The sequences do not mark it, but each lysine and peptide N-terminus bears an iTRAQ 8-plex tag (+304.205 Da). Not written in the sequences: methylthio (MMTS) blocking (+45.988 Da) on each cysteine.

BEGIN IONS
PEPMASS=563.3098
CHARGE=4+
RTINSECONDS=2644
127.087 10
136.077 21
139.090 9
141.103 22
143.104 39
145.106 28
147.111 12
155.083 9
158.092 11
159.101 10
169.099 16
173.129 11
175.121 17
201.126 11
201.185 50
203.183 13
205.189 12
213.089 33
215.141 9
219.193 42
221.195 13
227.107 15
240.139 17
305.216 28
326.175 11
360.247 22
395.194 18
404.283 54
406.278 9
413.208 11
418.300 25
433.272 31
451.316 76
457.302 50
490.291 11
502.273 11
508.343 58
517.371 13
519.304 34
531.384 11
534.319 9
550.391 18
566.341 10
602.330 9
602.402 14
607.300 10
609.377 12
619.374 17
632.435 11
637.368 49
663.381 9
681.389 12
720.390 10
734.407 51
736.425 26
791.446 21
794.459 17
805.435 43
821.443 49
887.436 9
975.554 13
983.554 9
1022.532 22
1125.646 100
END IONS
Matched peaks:
- b(1), 404.283
- y(1), 451.316
- y(2), 508.343
- b(2), 519.304
- y(3)-H2O, 619.374
- b(4), 734.407
- y(5), 791.446
- b(5), 805.435
Rank 1: VDTNAPDLSLEGPEGK
Est. probability: 90%
Formula: C83[13C]14H160N24[15N]2O34; Monoisotopic mass: 2249.2001 Da; Error: +4.5 ppm; Bonds covered: 7 of 15; Protein match: Neuroblast differentiation-associated protein AHNAK (AHNAK, Q09666); Location: 1034-1049

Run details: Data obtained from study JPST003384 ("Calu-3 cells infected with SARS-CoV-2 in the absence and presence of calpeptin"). Organism(s): Homo sapiens. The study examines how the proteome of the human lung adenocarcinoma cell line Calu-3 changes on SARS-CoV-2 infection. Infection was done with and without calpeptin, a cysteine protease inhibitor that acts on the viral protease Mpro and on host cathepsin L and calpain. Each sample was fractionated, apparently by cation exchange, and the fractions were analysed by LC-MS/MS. Recorded for this sample: strain: Calu-3; material: cells. Peptides were generated by digestion with trypsin. Measurements were performed with TripleTOF 5600 as the instrument.